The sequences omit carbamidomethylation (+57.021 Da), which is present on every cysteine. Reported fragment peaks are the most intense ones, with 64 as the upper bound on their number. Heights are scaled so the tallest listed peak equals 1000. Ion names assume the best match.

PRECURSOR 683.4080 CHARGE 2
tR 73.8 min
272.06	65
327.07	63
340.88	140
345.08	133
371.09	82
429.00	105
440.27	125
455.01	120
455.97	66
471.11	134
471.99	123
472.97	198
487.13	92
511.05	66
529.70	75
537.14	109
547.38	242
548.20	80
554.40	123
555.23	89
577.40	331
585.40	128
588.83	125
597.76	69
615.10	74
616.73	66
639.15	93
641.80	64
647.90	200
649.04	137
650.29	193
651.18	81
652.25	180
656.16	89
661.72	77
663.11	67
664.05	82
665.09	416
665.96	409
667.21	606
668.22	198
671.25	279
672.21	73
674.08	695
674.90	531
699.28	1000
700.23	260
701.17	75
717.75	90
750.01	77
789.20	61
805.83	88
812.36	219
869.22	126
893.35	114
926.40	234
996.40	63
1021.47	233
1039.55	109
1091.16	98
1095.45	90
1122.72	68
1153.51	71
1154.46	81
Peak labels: y_7 699.28; p-H2O++ 674.08; b_6 667.21; y_11++ 577.40; y_7 13C 700.23; y_9 926.40; b_10 1021.47; y_8 812.36; b_6 13C 668.22; b_6-NH3 650.29; y_3 345.08; b_4 440.27; b_5-NH3 537.14; y_10 1039.55; b_6-NH3 13C 651.18; y_11 1153.51; b_11 1122.72
Candidate: LVNLNIPSGITPK
ID confidence: 99%
Molecular formula: C62H108N16O18
Share of listed intensity explained: 44%
Backbone bonds with an ion: 7 of 12

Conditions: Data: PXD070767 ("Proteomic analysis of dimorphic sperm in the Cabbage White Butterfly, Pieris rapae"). The sample was obtained from Pieris rapae rapae. Sperm from ejaculatory duct separated by panning in PBS with protease inhibitor, pelleted; tryptic peptides on 50 cm PepMap C18, 240 min gradient, Orbitrap Fusion Lumos DDA positive mode, CID MS2; label-free quantification in Proteome Discoverer 2.4. The sample: health: wild-caught adult male. The proteins underwent trypsin digestion. Acquisition details: instrument Orbitrap Fusion Lumos, fragmentation CID. Expect fragment mass errors of up to 0.5 m/z.